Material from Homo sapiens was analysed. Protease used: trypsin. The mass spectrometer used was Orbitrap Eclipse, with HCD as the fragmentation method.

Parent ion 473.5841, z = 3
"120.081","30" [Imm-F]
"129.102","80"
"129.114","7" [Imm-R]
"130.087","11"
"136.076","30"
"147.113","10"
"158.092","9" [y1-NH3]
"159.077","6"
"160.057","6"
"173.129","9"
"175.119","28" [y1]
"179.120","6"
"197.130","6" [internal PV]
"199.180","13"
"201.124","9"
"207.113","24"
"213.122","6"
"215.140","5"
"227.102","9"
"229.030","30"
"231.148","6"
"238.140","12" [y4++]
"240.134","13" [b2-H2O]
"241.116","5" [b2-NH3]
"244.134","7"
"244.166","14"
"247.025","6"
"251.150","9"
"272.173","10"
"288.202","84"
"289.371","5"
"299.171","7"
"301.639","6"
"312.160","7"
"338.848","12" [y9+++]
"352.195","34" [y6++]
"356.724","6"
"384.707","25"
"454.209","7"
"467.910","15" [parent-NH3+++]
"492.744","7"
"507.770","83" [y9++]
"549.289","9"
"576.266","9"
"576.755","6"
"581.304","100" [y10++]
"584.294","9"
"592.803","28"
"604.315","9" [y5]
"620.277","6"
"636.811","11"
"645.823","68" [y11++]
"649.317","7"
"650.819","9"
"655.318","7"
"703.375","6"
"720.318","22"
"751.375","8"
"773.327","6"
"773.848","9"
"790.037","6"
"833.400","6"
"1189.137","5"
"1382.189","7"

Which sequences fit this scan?
KEFPVDVEGSRR (high, 99%)